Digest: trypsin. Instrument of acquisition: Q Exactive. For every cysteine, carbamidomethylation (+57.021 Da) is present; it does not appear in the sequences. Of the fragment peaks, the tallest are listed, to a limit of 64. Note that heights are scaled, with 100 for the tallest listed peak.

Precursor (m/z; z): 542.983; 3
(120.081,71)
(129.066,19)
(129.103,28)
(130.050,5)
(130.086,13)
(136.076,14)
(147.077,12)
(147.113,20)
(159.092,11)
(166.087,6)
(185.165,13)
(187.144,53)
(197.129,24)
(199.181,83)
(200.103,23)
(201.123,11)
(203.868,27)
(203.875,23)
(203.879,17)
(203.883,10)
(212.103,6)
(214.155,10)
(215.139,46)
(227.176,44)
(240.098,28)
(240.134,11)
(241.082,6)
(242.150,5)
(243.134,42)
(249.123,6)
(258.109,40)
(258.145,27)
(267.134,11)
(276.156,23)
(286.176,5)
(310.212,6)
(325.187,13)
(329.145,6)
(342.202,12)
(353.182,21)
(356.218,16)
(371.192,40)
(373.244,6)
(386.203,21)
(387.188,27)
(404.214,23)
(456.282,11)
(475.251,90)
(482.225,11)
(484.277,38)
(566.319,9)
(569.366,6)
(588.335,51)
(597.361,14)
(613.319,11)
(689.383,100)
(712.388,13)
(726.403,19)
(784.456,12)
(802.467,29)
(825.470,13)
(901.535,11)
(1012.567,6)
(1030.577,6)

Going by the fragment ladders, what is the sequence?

From precursor m/z 542.983 and charge 3+, the neutral mass comes to 1625.927 Da.

y series, reading in from the C-terminus, initial value water plus a proton (19.018):
y1 147.113: +128.095 = K
y2 276.156: +129.043 = E
y3 404.214: +128.058 = Q
y4 475.251: +71.037 = A
y5 588.335: +113.084 = L/I
y6 689.383: +101.048 = T
y7 802.467: +113.084 = L/I
y8 901.535: +99.068 = V
y9 1030.577: +129.042 = E
How far from the last y ion to MH+? 596.36 = a stretch that the mass alone does not identify

The b-ion series, read from the N-terminus, with a start of 1.007 (one proton):
b2 227.176: +226.169 = a mass that would fit L/I + L/I
b3 356.218: +129.042 = E
b4 484.277: +128.059 = Q
b5 597.361: +113.084 = L/I
b6 726.403: +129.042 = E
b7 825.470: +99.067 = V

Sequence with mass gaps: [226.169 Da]EQLEVLTLAQEK. L = Leu or Ile.

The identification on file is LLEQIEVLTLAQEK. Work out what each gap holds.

226.169 = LL (calculated 226.168)
Whole peptide: calculated 1625.924 Da, measured 1625.927.

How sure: high, 99%
Peak assignments: y1 +K = 147.113, y2 +E = 276.156, y3 +Q = 404.214, y4 +A = 475.251, y5 +L = 588.335, y6 +T = 689.383, y7 +L = 802.467, y8 +V = 901.535, y9 +E = 1030.577, b2 +LL = 227.176, b3 +E = 356.218, b4 +Q = 484.277, b5 +I = 597.361, b6 +E = 726.403, b7 +V = 825.470, y1-H2O = 129.103, y1-NH3 = 130.086, y2-H2O = 258.145, y3-H2O = 386.203, y3-NH3 = 387.188, y7-H2O = 784.456, y9-H2O = 1012.567, a2 = 199.181, a4 = 456.282, a5 = 569.366, internal LT-CO = 187.144, internal LT-H2O = 197.129, internal AQ = 200.103, internal QI-CO = 214.155, internal LT = 215.139, internal EQ-H2O = 240.098, internal QI = 242.150, internal LE = 243.134, internal EQ = 258.109, internal TLA = 286.176, internal AQE = 329.145, internal IEV = 342.202, internal LEQ-H2O = 353.182, internal LEQ = 371.192